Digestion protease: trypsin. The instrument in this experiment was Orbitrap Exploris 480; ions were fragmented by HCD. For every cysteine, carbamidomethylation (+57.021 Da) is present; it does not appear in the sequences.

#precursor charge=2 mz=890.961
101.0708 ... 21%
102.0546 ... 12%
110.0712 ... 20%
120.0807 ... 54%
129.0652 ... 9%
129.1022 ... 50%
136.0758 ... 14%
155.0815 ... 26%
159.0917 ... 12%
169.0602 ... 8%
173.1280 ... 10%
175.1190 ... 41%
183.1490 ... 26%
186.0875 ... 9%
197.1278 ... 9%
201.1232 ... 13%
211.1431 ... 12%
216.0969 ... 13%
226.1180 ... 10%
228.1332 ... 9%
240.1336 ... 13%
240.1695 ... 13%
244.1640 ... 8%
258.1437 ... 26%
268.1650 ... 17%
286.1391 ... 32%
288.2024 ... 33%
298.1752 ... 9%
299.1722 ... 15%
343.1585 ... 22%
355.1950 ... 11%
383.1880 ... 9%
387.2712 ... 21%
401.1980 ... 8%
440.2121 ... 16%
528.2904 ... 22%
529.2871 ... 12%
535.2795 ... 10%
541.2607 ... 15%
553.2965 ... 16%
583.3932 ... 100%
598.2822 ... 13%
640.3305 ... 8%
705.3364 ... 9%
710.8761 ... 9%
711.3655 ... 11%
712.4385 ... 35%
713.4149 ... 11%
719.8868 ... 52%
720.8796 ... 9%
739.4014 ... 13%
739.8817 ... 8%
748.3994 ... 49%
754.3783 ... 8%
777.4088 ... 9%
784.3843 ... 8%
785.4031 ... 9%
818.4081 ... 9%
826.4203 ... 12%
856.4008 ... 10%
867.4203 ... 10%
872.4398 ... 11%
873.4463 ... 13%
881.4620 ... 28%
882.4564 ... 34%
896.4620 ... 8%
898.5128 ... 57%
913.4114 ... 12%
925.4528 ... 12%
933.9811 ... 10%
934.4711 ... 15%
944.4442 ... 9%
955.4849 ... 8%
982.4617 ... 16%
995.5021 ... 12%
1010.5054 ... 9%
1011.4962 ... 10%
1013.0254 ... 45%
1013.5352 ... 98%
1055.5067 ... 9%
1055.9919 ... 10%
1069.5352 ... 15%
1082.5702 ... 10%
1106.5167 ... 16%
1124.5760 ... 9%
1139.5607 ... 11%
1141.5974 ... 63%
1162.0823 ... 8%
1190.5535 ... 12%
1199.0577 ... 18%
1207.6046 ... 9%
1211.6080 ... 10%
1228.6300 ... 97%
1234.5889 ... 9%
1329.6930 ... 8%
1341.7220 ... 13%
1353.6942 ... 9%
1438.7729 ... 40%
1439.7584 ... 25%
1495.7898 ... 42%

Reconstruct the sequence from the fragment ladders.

A precursor at m/z 890.961 with charge 2+ means a neutral mass of 1779.907 Da.

For the y series, read from the C-terminus and start from water plus a proton (19.018):
y1 175.1190: +156.1012 = R
y2 288.2024: +113.0834 = L/I
y3 387.2712: +99.0688 = V
y5 583.3932: +196.1220 = a mass that would fit P + V
y6 712.4385: +129.0453 = E
y7 898.5128: +186.0743 = W
y8 1013.5352: +115.0224 = D
y9 1141.5974: +128.0622 = Q
y10 1228.6300: +87.0326 = S
y11 1341.7220: +113.0920 = L/I
y12 1438.7729: +97.0509 = P
y13 1495.7898: +57.0169 = G
From the last y ion to the intact peptide (MH+): 285.12 = a mass that would fit E + R

b fragments, read from the N-terminus, starting with one proton (1.007):
b(n) 286.1391: +285.1318 = a mass that would fit E + R, or V + W
b(n) 343.1585: +57.0194 = G
b(n) 440.2121: +97.0536 = P
b(n) 553.2965: +113.0844 = L/I
b(n) 640.3305: +87.0340 = S

Together the steps give (285.1318 Da)GPLSQDWE(196.1220 Da)VLR, with each open stretch written as its mass. Leu and Ile weigh the same, so both are written L.

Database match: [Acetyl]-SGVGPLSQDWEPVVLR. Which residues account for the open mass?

285.1318 Da is [Acetyl]-SGV, whose residues add up to 285.132.
196.1220 Da is PV, whose residues add up to 196.121.
The peptide's calculated mass is 1779.916 Da.

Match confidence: 0.99
Fragment ions: 583.39 is y(5) | 1013.54 is y(8) | 1228.63 is y(10) | 1141.60 is y(9) | 898.51 is y(7) | 719.89 is y(12)++ | 748.40 is y(13)++ | 1495.79 is y(13) | 175.12 is y(1) | 1438.77 is y(12) | 712.44 is y(6) | 882.46 is prec-NH3++ | 288.20 is y(2) | 286.14 is b(3) | 183.15 is int PL-CO | 258.14 is a(3) | 155.08 is int GP | 343.16 is b(4) | 387.27 is y(3) | 101.07 is imm(Q) | 268.17 is int GPL | 553.30 is b(6) | 440.21 is b(5) | 541.26 is int PLSQD | 1341.72 is y(11) | 739.40 is y(13)-H2O++ | 201.12 is int LS | 216.10 is int SQ | 102.05 is a(1) | 211.14 is int PL | 159.09 is imm(W) | 711.37 is y(12)-NH3++ | 355.20 is int GPLS | 1211.61 is y(10)-NH3 | 535.28 is b(6)-H2O | 173.13 is int LS-CO | 298.18 is int PLS | 710.88 is y(12)-H2O++ | 1124.58 is y(9)-NH3 | 197.13 is int PV | 640.33 is b(7) | 739.88 is y(13)-NH3++ | 169.06 is b(2)-H2O